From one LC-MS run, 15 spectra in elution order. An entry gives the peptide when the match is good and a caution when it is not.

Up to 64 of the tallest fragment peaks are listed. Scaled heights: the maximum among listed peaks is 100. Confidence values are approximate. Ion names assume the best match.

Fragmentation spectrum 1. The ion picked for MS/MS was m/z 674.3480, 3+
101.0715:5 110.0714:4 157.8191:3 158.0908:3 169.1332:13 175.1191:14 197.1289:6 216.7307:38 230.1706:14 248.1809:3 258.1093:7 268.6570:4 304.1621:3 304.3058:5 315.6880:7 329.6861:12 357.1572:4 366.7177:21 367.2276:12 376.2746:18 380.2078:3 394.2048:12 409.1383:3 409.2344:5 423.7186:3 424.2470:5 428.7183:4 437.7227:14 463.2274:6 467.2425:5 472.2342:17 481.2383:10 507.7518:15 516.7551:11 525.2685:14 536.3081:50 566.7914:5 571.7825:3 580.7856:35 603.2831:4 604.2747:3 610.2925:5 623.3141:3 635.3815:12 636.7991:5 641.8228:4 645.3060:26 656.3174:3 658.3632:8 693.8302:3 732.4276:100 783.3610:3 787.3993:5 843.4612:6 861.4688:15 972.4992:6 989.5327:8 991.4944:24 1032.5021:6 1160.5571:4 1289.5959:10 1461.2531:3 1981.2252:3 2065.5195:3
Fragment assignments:
  101.0715 imm Q
  110.0714 imm H
  169.1332 PV-28 internal
  197.1289 PV internal
  230.1706 intact tag
  258.1093 QE internal
  268.6570 y2^2
  329.6861 b4^2
  357.1572 PVC[+57.0215] internal
  366.7177 y4^2
  367.2276 b1
  376.2746 y1
  394.2048 b5^2
  424.2470 b2
  428.7183 b6-18^2
  437.7227 b6^2
  472.2342 b7-18^2
  481.2383 b7^2
  507.7518 b8-18^2
  516.7551 b8^2
  536.3081 y2
  571.7825 b9-18^2
  580.7856 b9^2
  635.3815 y3
  636.7991 b10-17^2
  645.3060 b10^2
  658.3632 b4
  693.8302 b11^2
  732.4276 y4
  787.3993 b5
  843.4612 y5-18
  861.4688 y5
  972.4992 y6-17
  989.5327 y6
  1032.5021 b8
  1160.5571 b9
  1289.5959 b10
Sequence: [+229.1629]-HGPHESSAQEPVC[+57.0215]K[+229.1629] (prob. 0.99)
Molecular formula: C80[13C]8H139N23[15N]2O27S
Precursor mass error: +1.0 ppm
Share of listed intensity explained: 74%
Residues whose order the peaks leave open: P3-H4

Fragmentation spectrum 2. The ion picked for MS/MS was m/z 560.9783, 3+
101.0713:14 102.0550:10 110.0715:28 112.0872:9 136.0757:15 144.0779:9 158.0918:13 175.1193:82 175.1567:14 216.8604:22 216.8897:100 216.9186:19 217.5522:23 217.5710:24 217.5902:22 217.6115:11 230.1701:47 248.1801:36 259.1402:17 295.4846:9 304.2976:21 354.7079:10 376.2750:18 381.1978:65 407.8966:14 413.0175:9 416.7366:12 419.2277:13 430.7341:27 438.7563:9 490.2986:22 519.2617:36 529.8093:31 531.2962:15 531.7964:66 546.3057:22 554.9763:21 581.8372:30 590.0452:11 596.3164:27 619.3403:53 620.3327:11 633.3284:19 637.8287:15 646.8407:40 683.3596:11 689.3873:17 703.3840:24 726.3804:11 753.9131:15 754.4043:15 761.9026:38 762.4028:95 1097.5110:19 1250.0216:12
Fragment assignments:
  102.0550 imm E
  112.0872 imm R-17
  158.0918 y1-17
  175.1193 y1
  230.1701 intact tag
  259.1402 y2-17
  490.2986 y4
  519.2617 b3
  531.7964 b6^2
  554.9763 prec-18^3
  581.8372 y8^2
  596.3164 b7^2
  619.3403 y5
  646.8407 b8^2
  703.3840 b9^2
  753.9131 b10^2
Sequence: [+229.1629]-SSDK[+229.1629]ADETLTR (prob. 0.99)
Molecular formula: C64[13C]8H123N17[15N]2O26
Precursor mass error: +2.1 ppm
Share of listed intensity explained: 37%
Residues whose order the peaks leave open: S1-D3, K4-D6

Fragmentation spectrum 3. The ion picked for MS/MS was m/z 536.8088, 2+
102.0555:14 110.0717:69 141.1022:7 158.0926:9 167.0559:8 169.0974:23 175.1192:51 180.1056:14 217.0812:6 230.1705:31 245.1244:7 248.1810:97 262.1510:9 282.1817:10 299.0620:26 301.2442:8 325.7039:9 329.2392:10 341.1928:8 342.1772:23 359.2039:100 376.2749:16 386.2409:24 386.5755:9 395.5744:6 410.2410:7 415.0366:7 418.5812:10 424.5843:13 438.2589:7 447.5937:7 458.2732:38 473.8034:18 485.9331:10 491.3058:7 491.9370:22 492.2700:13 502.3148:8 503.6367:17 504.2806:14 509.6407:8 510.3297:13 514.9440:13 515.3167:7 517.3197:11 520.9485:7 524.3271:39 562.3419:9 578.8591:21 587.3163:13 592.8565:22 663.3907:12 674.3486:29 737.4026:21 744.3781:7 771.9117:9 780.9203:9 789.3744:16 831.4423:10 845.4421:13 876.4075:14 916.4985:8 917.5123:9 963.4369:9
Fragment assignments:
  102.0555 imm E
  110.0717 imm H
  158.0926 y1-17
  175.1192 y1
  230.1705 intact tag
  301.2442 a1
  329.2392 b1
  744.3781 y6
Sequence: [+229.1629]-VHGEVFR (prob. 0.45)

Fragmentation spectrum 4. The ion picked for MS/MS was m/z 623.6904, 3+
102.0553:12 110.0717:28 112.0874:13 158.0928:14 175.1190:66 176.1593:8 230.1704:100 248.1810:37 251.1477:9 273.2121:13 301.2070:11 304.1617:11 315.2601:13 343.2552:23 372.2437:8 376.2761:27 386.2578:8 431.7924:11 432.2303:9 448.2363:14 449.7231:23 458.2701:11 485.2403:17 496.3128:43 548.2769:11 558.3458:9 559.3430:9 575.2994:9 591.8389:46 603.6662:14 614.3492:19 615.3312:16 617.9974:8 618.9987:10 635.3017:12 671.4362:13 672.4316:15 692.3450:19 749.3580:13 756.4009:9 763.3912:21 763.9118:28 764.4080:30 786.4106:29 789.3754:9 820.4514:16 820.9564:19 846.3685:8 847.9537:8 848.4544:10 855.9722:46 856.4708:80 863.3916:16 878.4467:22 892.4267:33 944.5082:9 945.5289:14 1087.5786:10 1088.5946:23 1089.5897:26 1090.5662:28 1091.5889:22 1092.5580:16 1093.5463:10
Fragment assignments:
  102.0553 imm E
  230.1704 intact tag
  315.2601 a1
  343.2552 b1
  376.2761 y1
  431.7924 y3^2
  496.3128 y4^2
  763.9118 y8^2
  764.4080 y8^2 iso1
  878.4467 b5
Sequence: [+229.1629]-IYEQDEEK[+229.1629]K[+229.1629] (prob. 0.90)
Molecular formula: C75[13C]12H140N15[15N]3O26
Precursor mass error: -0.3 ppm
Share of listed intensity explained: 24%
Residues whose order the peaks leave open: Y2-D5, E7-K8

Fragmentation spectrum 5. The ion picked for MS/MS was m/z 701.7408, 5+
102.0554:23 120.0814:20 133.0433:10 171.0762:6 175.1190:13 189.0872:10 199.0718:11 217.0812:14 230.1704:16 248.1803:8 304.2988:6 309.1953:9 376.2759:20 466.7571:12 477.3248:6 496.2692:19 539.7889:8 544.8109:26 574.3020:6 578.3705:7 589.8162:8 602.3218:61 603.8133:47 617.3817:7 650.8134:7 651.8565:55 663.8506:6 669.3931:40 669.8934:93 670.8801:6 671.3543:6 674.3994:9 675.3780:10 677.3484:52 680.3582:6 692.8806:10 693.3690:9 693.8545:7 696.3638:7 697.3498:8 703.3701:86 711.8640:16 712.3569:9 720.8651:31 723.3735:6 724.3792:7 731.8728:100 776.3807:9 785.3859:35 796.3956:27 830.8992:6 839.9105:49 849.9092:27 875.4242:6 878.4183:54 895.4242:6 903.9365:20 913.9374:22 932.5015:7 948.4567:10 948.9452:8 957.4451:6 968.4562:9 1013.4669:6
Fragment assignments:
  102.0554 imm E
  120.0814 imm F
  133.0433 imm C(cam)
  189.0872 SE-28 internal
  199.0718 SE-18 internal
  217.0812 SE internal
  230.1704 intact tag
  376.2759 y1
  466.7571 y6^2
  477.3248 y2
  496.2692 b4^2
  539.7889 b5^2
  544.8109 y7^2
  578.3705 y3
  602.3218 y8^2
  603.8133 b6^2
  651.8565 y9^2
  677.3484 b7^2
  711.8640 b8-18^2
  712.3569 b8-17^2
  720.8651 b8^2
  731.8728 y10^2
  776.3807 b9-18^2
  785.3859 b9^2
  796.3956 y11^2
  830.8992 y12-18^2
  839.9105 y12^2
  849.9092 b10^2
  875.4242 y13^2
  878.4183 b11^2
  895.4242 y14-17^2
  903.9365 y14^2
  913.9374 b12^2
  932.5015 y6
  948.9452 b13-17^2
  957.4451 b13^2
  968.4562 y15^2
  1013.4669 b14-17^2
Sequence: [+229.1629]-C[+57.0215]K[+229.1629]EDSQFSEEGASEC[+57.0215]VDRPPC[+57.0215]TTK[+229.1629] (prob. 0.99)
Molecular formula: C136[13C]12H237N36[15N]3O52S3
Precursor mass error: +2.9 ppm
Share of listed intensity explained: 69%
Residues whose order the peaks leave open: C1-D4, P19-C21

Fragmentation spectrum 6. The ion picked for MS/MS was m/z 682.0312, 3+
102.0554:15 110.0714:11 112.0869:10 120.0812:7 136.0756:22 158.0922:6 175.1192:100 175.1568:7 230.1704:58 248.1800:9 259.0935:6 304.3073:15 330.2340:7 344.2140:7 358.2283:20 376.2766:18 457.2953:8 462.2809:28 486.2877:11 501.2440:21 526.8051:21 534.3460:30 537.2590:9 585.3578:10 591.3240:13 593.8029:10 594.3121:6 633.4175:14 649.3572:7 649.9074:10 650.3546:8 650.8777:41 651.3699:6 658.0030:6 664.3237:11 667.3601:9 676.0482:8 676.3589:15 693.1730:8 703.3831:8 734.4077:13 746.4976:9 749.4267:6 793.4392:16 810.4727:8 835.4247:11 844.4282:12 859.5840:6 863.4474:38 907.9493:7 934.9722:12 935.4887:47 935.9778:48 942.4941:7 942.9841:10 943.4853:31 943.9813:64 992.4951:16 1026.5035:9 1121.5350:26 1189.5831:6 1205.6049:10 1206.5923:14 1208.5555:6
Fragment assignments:
  102.0554 imm E
  112.0869 imm R-17
  120.0812 imm F
  136.0756 imm Y
  158.0922 y1-17
  175.1192 y1
  230.1704 intact tag
  330.2340 a1
  358.2283 b1
  462.2809 y5^2
  486.2877 b2
  526.8051 y6^2
  591.3240 y7^2
  676.3589 prec-17^3
  734.4077 b4
  793.4392 y4-17
  810.4727 y4
  835.4247 y11-17^2
  863.4474 b5
  935.4887 b11^2
  992.4951 b6
  1121.5350 b7
Sequence: [+229.1629]-QQFTEEEIYK[+229.1629]DR (prob. 0.99)
Molecular formula: C85[13C]8H144N20[15N]2O29
Precursor mass error: +1.9 ppm
Share of listed intensity explained: 47%
Residues whose order the peaks leave open: F3-T4, Y9-D11

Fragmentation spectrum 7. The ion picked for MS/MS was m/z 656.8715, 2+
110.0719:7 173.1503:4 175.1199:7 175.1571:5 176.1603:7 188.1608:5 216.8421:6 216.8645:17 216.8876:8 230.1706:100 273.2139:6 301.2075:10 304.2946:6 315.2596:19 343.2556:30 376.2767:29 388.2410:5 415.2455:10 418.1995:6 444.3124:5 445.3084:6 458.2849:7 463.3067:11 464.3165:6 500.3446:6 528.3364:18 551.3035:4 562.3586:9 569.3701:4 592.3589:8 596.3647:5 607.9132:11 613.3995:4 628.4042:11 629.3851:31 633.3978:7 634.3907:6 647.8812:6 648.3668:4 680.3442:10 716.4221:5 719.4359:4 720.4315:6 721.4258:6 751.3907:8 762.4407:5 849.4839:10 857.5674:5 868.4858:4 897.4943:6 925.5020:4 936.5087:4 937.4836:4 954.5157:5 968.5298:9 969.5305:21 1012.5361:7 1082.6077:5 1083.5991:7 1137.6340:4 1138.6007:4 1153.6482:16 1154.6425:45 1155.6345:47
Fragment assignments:
  230.1706 intact tag
  273.2139 a1
  301.2075 b1
  376.2767 y1
  388.2410 b2
  551.3035 b3
  562.3586 y2
  633.3978 y3
  648.3668 prec-17^2
  680.3442 b4
  751.3907 b5
  762.4407 y4
  925.5020 y5
  1012.5361 y6
Sequence: [+229.1629]-ASYEAWK[+229.1629] (prob. 0.99)
Molecular formula: C56[13C]8H95N11[15N]2O16
Precursor mass error: +4.2 ppm
Share of listed intensity explained: 30%
Residues whose order the peaks leave open: none

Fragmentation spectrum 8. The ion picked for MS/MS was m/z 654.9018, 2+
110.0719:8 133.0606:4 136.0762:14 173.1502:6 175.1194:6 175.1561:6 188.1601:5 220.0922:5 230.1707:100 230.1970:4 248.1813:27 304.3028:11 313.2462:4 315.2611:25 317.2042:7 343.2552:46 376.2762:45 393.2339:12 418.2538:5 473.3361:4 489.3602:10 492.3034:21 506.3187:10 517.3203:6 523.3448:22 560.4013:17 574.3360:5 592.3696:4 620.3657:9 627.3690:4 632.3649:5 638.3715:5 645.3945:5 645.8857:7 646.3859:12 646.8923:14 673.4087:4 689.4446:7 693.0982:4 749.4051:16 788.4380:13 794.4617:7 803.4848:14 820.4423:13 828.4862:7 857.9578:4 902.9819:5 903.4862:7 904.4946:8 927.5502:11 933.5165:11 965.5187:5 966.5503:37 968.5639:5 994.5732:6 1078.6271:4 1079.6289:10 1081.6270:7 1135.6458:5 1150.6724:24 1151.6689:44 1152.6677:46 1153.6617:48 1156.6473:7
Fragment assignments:
  136.0762 imm Y
  230.1707 intact tag
  376.2762 y1
  393.2339 b1
  489.3602 y2
  492.3034 b2
  560.4013 y3
  592.3696 a3
  620.3657 b3
  646.3859 prec-17^2
  646.8923 prec-17^2 iso1
  689.4446 y4
  749.4051 b4
  820.4423 b5
  933.5165 b6
Sequence: [+229.1629]-YVQEALK[+229.1629] (prob. 0.99)
Molecular formula: C55[13C]8H103N11[15N]2O16
Precursor mass error: +2.7 ppm
Share of listed intensity explained: 35%
Residues whose order the peaks leave open: none

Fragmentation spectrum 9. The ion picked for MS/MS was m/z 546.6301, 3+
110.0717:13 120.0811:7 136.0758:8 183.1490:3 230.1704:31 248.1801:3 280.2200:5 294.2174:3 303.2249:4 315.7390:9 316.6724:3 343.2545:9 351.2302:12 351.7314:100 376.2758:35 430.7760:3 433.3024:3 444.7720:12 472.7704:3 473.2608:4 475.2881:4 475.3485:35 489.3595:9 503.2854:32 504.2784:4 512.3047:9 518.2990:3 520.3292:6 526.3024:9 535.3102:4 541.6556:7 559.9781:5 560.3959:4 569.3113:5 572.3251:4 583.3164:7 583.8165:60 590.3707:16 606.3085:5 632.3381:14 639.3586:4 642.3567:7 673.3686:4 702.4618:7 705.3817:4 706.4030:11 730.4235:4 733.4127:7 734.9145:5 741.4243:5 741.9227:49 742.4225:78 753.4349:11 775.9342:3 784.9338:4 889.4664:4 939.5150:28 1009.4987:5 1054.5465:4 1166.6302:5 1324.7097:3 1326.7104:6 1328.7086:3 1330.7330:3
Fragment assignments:
  120.0811 imm F
  230.1704 intact tag
  316.6724 y6^2
  473.2608 b2
  572.3251 b3
  583.3164 y11^2
  632.3381 y6
  673.3686 b4
  889.4664 b6-18
Sequence: [+229.1629]-QDVTFSVPSSSVR (prob. 0.90)
Molecular formula: C68[13C]4H117N18[15N]O24
Precursor mass error: +3.7 ppm
Share of listed intensity explained: 10%
Residues whose order the peaks leave open: Q1-D2, F5-V7, P8-R13

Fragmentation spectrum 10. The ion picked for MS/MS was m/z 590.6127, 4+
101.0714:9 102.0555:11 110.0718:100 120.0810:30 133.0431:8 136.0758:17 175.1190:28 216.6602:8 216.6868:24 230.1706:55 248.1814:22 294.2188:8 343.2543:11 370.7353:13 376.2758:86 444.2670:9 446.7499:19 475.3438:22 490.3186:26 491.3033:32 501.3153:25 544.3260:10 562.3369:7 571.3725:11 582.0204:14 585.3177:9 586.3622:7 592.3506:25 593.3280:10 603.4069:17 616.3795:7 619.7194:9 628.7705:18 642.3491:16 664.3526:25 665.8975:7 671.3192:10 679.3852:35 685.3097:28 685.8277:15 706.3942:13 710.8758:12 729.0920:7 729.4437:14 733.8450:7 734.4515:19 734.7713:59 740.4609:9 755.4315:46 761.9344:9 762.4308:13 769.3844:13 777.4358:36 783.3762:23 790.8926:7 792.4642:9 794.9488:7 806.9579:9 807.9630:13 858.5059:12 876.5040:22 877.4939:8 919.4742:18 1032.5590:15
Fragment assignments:
  101.0714 imm Q
  102.0555 imm E
  175.1190 y1
  230.1706 intact tag
  294.2188 b1^2
  444.2670 y9^3
  501.3153 b7^3
  544.3260 b8^3
  582.0204 b9^3
  586.3622 prec-17^4
  616.3795 y5
  619.7194 b10^3
  665.8975 y9^2
  794.9488 y11^2
  858.5059 y7
Sequence: [+229.1629]-K[+229.1629]LAEEK[+229.1629]DELLSQIR (prob. 0.90)
Molecular formula: C96[13C]12H186N23[15N]3O31
Precursor mass error: +5.3 ppm
Share of listed intensity explained: 18%
Residues whose order the peaks leave open: L2-A3, K6-D7, S11-I13

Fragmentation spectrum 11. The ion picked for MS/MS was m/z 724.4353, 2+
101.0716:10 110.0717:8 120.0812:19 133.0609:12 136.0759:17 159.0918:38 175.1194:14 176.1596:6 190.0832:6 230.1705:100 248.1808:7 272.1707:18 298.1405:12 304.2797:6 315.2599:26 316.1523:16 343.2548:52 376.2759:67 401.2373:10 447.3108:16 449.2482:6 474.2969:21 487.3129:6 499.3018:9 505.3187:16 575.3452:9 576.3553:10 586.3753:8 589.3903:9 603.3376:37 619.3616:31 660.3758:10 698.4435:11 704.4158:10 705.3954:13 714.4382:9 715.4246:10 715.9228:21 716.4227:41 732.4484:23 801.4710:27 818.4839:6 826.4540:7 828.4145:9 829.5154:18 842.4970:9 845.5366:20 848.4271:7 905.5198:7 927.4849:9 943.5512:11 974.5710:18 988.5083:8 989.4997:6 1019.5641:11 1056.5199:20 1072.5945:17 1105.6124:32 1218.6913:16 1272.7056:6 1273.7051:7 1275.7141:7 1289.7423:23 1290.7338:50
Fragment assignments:
  230.1705 intact tag
  315.2599 a1
  343.2548 b1
  376.2759 y1
  474.2969 b2
  487.3129 y2-18
  505.3187 y2
  575.3452 a3
  603.3376 b3
  619.3616 y3
  714.4382 y4-18
  715.4246 prec-18^2
  715.9228 prec-17^2
  716.4227 b4
  732.4484 y4
  829.5154 b5
  845.5366 y5
  943.5512 b6
  974.5710 y6
  1072.5945 b7
  1105.6124 y7
Sequence: [+229.1629]-LMELLNEK[+229.1629] (prob. 0.99)
Molecular formula: C59[13C]8H116N12[15N]2O18S
Precursor mass error: +2.7 ppm
Share of listed intensity explained: 52%
Residues whose order the peaks leave open: none

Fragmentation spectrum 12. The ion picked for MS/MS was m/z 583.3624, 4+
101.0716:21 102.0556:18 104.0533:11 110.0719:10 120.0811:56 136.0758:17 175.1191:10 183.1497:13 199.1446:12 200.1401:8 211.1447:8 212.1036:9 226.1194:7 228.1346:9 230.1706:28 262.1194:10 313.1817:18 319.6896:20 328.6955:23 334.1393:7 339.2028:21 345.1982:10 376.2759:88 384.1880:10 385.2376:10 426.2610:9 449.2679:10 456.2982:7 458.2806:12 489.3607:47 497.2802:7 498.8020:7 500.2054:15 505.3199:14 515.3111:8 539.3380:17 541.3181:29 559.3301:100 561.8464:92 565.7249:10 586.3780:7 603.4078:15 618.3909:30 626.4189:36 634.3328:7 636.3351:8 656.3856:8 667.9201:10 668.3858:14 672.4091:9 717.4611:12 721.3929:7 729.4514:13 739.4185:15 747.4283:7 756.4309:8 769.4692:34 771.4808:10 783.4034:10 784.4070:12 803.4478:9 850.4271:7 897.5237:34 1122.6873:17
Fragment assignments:
  101.0716 imm Q
  110.0719 imm H
  183.1497 PL-28 internal
  199.1446 VV internal
  200.1401 QV-28 internal
  211.1447 PL internal
  212.1036 PN internal
  228.1346 QV internal
  230.1706 intact tag
  339.2028 PLQ internal
  345.1982 b1
  376.2759 y1
  384.1880 PNTA internal
  456.2982 y6^2
  458.2806 b2
  489.3607 y2
  541.3181 b3-18
  559.3301 b3
  561.8464 y8^2
  618.3909 y9^2
  626.4189 y3
  634.3328 PNTALH internal
  656.3856 b4
  667.9201 y10^2
  717.4611 y11^2
  769.4692 b5
  897.5237 b6
  1122.6873 y8
Sequence: [+229.1629]-DITPLQVVLPNTALHLK[+229.1629] (prob. 0.99)
Molecular formula: C102[13C]8H186N24[15N]2O28
Precursor mass error: +2.8 ppm
Share of listed intensity explained: 61%
Residues whose order the peaks leave open: P10-N11, T12-L14

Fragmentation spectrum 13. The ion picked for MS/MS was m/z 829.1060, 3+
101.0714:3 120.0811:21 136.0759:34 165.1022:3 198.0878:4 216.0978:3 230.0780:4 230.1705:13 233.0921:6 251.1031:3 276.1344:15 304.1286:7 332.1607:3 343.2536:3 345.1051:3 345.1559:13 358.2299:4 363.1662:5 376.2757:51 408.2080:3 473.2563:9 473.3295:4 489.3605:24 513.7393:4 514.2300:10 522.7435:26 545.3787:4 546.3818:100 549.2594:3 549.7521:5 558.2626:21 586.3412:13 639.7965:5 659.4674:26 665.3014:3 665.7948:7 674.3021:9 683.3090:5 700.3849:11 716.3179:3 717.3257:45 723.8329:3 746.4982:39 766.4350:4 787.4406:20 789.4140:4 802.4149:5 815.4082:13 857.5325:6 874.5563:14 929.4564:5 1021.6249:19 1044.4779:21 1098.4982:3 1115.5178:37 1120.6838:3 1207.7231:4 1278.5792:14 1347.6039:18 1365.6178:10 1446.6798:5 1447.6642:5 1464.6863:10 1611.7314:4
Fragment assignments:
  101.0714 imm Q
  120.0811 imm F
  136.0759 imm Y
  198.0878 QS-18 internal
  216.0978 QS internal
  230.0780 ND internal
  230.1705 intact tag
  233.0921 YS-18 internal
  251.1031 YS internal
  276.1344 FQ internal
  345.1051 DND internal
  345.1559 FQS-18 internal
  358.2299 b1
  363.1662 FQS internal
  376.2757 y1
  473.2563 b2
  489.3605 y2
  546.3818 y3
  586.3412 b3
  659.4674 y4
  700.3849 b4
  746.4982 y5
  815.4082 b5
  857.5325 y6-17
  874.5563 y6
  929.4564 b6
  1021.6249 y7
  1044.4779 b7
  1098.4982 b8-17
  1115.5178 b8
  1120.6838 y8
  1207.7231 y9
  1278.5792 b9
  1347.6039 b10-18
  1365.6178 b10
  1446.6798 b11-18
  1447.6642 b11-17
  1464.6863 b11
  1611.7314 b12
Sequence: [+229.1629]-QDLNDNDAYSVFQSIGLK[+229.1629] (prob. 0.99)
Molecular formula: C104[13C]8H175N25[15N]2O36
Precursor mass error: +2.4 ppm
Share of listed intensity explained: 74%
Residues whose order the peaks leave open: none

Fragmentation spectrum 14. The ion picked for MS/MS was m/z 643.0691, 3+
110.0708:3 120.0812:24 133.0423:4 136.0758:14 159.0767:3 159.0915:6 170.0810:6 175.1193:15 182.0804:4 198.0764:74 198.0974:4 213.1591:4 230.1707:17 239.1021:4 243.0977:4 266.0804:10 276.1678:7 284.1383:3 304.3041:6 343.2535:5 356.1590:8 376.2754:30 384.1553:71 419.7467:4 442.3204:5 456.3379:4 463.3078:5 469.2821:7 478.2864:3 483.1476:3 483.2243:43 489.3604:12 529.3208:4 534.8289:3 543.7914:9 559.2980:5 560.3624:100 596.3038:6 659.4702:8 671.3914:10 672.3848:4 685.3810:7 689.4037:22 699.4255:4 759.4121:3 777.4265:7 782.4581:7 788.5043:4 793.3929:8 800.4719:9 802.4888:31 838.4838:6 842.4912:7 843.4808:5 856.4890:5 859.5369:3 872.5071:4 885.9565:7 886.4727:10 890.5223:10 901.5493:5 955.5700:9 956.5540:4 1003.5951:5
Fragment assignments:
  230.1707 intact tag
  343.2535 b1
  376.2754 y1
  442.3204 b2
  489.3604 y2
  659.4702 y4
  788.5043 y5
  838.4838 b6-18
  856.4890 b6
  859.5369 y6
  955.5700 b7
Sequence: [+229.1629]-LVPSETVIAEGILK[+229.1629] (prob. 0.90)
Molecular formula: C83[13C]8H157N17[15N]2O25
Precursor mass error: +2.5 ppm
Share of listed intensity explained: 14%
Residues whose order the peaks leave open: P3-T6, G11-I12

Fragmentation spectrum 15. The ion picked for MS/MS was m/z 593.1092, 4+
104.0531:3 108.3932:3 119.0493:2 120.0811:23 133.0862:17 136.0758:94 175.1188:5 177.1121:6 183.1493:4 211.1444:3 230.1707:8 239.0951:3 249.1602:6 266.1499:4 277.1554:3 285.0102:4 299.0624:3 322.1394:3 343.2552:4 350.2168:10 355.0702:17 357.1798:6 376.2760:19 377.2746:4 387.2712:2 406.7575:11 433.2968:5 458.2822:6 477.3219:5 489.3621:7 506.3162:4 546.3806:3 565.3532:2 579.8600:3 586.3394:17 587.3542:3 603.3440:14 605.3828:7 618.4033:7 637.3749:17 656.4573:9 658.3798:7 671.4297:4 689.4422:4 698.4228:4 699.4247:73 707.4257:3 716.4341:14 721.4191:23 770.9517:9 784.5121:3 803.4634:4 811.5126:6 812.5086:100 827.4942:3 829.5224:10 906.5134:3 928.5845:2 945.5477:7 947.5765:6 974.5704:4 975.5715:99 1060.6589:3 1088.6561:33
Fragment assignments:
  175.1188 y1
  230.1707 intact tag
  387.2712 y3
  579.8600 b6^2
  603.3440 y5
  637.3749 b7^2
  698.4228 y6-18
  716.4341 y6
  721.4191 b9^2
  770.9517 b10^2
  827.4942 b11^2
  928.5845 y8
Sequence: [+229.1629]-SLLK[+229.1629]EEDPAVLISEVLR (prob. 0.90)
Molecular formula: C101[13C]8H187N23[15N]2O32
Precursor mass error: +4.0 ppm
Share of listed intensity explained: 13%
Residues whose order the peaks leave open: S1-E6, P8-A9, S13-E14, V15-L16

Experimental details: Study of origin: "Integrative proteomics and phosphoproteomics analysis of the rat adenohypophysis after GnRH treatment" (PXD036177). Source organism: Rattus norvegicus. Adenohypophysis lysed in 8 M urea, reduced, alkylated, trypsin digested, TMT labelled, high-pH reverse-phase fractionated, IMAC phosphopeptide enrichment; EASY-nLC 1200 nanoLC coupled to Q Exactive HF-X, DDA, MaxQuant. Sample details: material: adenohypophysis; multiplexed conditions: negative control and GnRH (gonadorelin) treated. The protease here was trypsin. Frag. method: HCD.